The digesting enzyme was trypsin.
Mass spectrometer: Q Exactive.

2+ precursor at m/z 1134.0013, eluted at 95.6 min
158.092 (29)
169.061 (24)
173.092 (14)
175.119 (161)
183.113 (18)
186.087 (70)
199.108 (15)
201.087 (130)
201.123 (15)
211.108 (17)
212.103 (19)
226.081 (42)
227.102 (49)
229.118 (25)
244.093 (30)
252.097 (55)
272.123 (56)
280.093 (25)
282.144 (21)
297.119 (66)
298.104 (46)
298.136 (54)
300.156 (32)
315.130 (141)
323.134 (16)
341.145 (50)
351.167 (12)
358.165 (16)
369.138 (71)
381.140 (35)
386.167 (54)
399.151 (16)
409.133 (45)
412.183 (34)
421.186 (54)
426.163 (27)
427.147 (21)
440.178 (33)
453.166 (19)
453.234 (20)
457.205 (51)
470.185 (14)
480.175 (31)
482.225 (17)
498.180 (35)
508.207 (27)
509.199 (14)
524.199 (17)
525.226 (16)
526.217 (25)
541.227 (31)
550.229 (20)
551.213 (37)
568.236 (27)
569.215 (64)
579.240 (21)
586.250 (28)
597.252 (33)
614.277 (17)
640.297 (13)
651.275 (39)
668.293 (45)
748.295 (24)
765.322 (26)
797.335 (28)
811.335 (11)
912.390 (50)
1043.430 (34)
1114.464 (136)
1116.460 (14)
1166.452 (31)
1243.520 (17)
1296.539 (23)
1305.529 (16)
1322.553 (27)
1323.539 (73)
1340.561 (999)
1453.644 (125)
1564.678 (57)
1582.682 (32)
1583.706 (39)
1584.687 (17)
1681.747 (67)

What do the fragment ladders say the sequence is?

For precursor m/z 1134.0013 and charge 2+: neutral mass 2265.988 Da.

Reading the y ions from the C-terminus, with water plus a proton (19.018) as the start:
y1 175.119: +156.101 = R
y3 421.186: +246.067 = possibly D + M (order not shown)
y4 550.229: +129.043 = E
y5 651.275: +101.046 = T
y6 765.322: +114.047 = N
y7 912.390: +147.068 = F
y8 1043.430: +131.040 = M
y9 1114.464: +71.034 = A
y10 1243.520: +129.056 = E
y11 1340.561: +97.041 = P
y12 1453.644: +113.083 = L/I
y13 1582.682: +129.038 = E
y14 1681.747: +99.065 = V
Step from the last y ion to MH+: 585.25 = a stretch that the mass alone does not identify

b series, reading in from the N-terminus, initial value a proton (1.007):
b ion 272.123: +271.116 = possibly D + R (order not shown)
b ion 386.167: +114.044 = N
b ion 457.205: +71.038 = A
b ion 586.250: +129.045 = E

Sequence with mass gaps: {271.116}NAEVELPEAMFNTE{246.067}R. Any L could be I.

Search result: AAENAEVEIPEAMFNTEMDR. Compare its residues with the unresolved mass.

Gap 271.116 -> AAE (271.117)
Gap 246.067 -> MD (246.067)
Total: 2265.988 Da calculated, 2265.988 Da from the precursor.

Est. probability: 98%
Fragment annotation:
* 175.119 = y1 +R
* 421.186 = y3 +MD
* 550.229 = y4 +E
* 651.275 = y5 +T
* 765.322 = y6 +N
* 912.390 = y7 +F
* 1043.430 = y8 +M
* 1114.464 = y9 +A
* 1243.520 = y10 +E
* 1340.561 = y11 +P
* 1453.644 = y12 +I
* 1582.682 = y13 +E
* 1681.747 = y14 +V
* 272.123 = b3 +AAE
* 386.167 = b4 +N
* 457.205 = b5 +A
* 586.250 = b6 +E
* 158.092 = y1-NH3
* 748.295 = y6-NH3
* 1322.553 = y11-H2O
* 1323.539 = y11-NH3
* 1564.678 = y13-H2O
* 369.138 = b4-NH3
* 440.178 = b5-NH3
* 568.236 = b6-H2O
* 569.215 = b6-NH3
* 668.293 = b7-NH3
* 797.335 = b8-NH3
* 173.092 = AE-CO internal
* 186.087 = NA internal
* 199.108 = PE-CO internal
* 201.087 = AE internal
* 201.123 = EV-CO internal
* 211.108 = EV-H2O internal
* 226.081 = EN-H2O internal
* 227.102 = PE internal
* 229.118 = EV internal
* 244.093 = EN internal
* 282.144 = AEV-H2O internal
* 297.119 = AEN-H2O internal
* 300.156 = AEV internal
* 315.130 = AEN internal